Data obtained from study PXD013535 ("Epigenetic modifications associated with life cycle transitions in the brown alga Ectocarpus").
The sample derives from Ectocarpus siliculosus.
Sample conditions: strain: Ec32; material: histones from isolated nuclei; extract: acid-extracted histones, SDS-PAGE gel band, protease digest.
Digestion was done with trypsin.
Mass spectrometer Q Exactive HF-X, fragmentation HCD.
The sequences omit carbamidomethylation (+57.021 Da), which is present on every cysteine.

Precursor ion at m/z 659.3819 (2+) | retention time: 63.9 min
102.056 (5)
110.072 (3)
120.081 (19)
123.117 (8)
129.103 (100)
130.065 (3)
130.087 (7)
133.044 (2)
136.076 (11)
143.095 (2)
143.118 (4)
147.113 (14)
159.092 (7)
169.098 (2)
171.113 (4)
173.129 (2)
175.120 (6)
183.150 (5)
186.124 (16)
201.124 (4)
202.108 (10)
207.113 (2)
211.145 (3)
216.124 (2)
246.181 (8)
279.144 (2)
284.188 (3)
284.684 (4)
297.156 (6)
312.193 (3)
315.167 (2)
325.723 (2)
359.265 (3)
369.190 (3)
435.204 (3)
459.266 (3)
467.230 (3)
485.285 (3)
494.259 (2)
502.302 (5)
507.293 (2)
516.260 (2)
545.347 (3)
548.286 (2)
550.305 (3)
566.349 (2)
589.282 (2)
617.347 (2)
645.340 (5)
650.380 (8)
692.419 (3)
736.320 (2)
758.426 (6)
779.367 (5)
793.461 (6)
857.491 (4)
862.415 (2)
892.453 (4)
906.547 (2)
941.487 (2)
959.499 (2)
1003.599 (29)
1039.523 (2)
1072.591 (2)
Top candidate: EGKPITFWLVK - firm
Modified residues: none | Calculated mass: 1316.7493 Da | Cleavages seen: 9 of 10 | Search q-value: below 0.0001 | Residues whose order the peaks leave open: E1-G2
Fragment annotation: 102.056 -> a1; 120.081 -> immonium F; 129.103 -> y1-H2O; 130.087 -> y1-NH3; 147.113 -> y1; 159.092 -> immonium W; 246.181 -> y2; 297.156 -> b3-H2O; 312.193 -> int(PIT); 315.167 -> b3; 359.265 -> y3; 435.204 -> int(TFW); 502.302 -> y8 2+; 507.293 -> b5-H2O; 545.347 -> y4; 548.286 -> int(ITFW); 566.349 -> y9 2+; 645.340 -> int(PITFW); 650.380 -> p-H2O 2+; 692.419 -> y5; 758.426 -> int(PITFWL); 793.461 -> y6; 906.547 -> y7; 941.487 -> b8-H2O; 959.499 -> b8; 1003.599 -> y8; 1072.591 -> b9